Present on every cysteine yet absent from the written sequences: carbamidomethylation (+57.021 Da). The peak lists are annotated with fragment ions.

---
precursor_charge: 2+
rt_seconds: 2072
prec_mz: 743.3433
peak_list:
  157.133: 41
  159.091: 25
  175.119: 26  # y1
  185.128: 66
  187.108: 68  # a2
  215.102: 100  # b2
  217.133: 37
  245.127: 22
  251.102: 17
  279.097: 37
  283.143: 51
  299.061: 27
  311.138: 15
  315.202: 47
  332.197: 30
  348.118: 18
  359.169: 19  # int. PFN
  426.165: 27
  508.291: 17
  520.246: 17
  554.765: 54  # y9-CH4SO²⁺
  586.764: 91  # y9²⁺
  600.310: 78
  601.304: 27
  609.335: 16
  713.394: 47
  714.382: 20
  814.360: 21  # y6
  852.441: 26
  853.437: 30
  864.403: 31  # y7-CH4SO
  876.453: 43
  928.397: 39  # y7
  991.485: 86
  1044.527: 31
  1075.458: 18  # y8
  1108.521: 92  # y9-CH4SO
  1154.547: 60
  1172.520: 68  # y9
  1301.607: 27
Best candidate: DVVPFNFM[+15.9949]TPM[+15.9949]R
Reliability: probable
Lower-ranked matches: -
Mods: oxidation on M8 and oxidation on M11
Monoisotopic mass: 1484.6792 Da
Precursor mass error: -4.8 ppm
Matched intensity: 39%
Observed mass: 1484.672 Da
Likely also present: LAFYDYIGNNPAK, 2+, precursor 743.37. Ions: b2 185.128, y3 315.202, b3 332.197, y6 600.310, y7 713.394, y8 876.453, y9 991.485, y10 1154.547, y11 1301.607

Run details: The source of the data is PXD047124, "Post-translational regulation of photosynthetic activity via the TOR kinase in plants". organism=Nicotiana benthamiana. The sample: material: leaf; treatment: biotin labelling; time: 2 h; extract: streptavidin enrichment of biotinylated proteins. The proteins had been digested by trypsin. The spectra come from Q Exactive, and fragmentation was by HCD.